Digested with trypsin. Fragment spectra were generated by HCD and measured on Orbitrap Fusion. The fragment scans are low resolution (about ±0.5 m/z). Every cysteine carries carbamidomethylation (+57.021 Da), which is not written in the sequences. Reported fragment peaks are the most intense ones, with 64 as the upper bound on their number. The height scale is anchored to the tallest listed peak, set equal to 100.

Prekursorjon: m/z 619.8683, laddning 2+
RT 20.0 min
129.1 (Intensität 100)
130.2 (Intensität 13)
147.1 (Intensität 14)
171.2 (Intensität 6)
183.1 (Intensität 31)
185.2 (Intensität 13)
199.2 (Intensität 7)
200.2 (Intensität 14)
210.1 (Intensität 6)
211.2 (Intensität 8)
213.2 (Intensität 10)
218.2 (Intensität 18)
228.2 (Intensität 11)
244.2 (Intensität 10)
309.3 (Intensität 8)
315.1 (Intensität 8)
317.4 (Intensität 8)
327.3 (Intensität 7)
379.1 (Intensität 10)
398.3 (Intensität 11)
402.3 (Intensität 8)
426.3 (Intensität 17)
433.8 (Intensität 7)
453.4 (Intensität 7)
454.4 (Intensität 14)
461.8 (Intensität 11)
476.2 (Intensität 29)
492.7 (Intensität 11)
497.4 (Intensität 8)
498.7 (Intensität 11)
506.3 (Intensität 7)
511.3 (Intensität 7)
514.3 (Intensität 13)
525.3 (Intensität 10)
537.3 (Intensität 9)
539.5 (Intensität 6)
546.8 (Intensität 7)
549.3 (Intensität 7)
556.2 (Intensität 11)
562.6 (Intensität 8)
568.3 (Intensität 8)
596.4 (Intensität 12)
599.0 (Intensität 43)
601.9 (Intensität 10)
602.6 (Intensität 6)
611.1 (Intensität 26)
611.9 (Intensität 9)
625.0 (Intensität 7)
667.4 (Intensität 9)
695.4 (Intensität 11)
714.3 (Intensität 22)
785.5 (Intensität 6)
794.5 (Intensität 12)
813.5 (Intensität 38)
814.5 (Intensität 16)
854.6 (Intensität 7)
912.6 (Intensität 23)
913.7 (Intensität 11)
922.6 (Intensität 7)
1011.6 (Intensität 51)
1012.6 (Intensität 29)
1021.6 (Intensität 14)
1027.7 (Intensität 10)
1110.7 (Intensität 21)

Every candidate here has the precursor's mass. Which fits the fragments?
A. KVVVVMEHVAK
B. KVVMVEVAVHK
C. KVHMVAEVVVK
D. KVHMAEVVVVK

A, namely KVVVVMEHVAK.

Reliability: very high
Fragment assignments: 129.1 (y1-H2O+) | 147.1 (y1+) | 200.2 (a2+ or y2-H2O+) | 210.1 (b2-H2O+) | 211.2 (b2-NH3+) | 218.2 (y2+) | 228.2 (b2+) | 309.3 (b3-H2O+) | 317.4 (y3+) | 327.3 (b3+) | 398.3 (a4+ or y7-H2O++) | 426.3 (b4+) | 454.4 (y4+) | 461.8 (b8++) | 497.4 (a5+ or y9-H2O++) | 506.3 (y9++) | 511.3 (b9++) | 525.3 (b5+) | 611.1 (parent-H2O++) | 714.3 (y6+) | 785.5 (b7+) | 813.5 (y7+) | 814.5 (y7+ isotope) | 912.6 (y8+) | 913.7 (y8+ isotope) | 922.6 (b8+) | 1011.6 (y9+) | 1012.6 (y9+ isotope) | 1021.6 (b9+) | 1110.7 (y10+)